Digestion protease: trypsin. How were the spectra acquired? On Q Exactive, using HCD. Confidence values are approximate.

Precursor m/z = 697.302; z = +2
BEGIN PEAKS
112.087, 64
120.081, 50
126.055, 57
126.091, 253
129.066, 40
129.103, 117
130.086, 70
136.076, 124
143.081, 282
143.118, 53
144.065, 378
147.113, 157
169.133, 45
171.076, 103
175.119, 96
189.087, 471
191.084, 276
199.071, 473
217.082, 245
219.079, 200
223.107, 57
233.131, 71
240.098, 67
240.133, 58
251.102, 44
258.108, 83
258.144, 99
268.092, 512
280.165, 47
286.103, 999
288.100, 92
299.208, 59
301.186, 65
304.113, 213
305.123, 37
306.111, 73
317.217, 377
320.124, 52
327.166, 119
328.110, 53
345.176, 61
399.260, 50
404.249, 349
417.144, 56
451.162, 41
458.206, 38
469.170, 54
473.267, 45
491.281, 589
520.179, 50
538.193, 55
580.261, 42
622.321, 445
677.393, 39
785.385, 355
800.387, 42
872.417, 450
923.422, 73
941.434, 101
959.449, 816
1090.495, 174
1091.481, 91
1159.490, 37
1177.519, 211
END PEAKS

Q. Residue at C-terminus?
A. K, lysine.

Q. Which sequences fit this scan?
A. DTSMSSYMSSK[+42.0106]K - probable, 90%

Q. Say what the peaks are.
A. b3-H2O+ 286.103 | y8+ 959.449 | y4+ 491.281 | b2-H2O+ 199.071 | a2+ 189.087 | y7+ 872.417 | y5+ 622.321 | y2+ 317.217 | y6+ 785.385 | y3+ 404.249 | internal SM-CO 191.084 | imm. K(ac)-NH3 126.091 | b2+ 217.082 | b3+ 304.113 | y10+ 1177.519 | internal SM 219.079 | y9+ 1090.495 | y1+ 147.113 | imm. Y 136.076 | internal SSK[+42.0106]-H2O 327.166 | y1-H2O+ 129.103 | y8-H2O+ 941.434 | internal SK[+42.0106] 258.144 | internal SMS-H2O 288.100 | internal SMS 306.111 | y1-NH3+ 130.086 | internal SSK[+42.0106] 345.176 | y2-H2O+ 299.208 | internal SK[+42.0106]-H2O 240.133 | internal SY-CO 223.107 | b4-H2O+ 417.144 | imm. K(ac) 143.118 | y4-H2O+ 473.267 | internal SY 251.102 | y10-H2O++ 580.261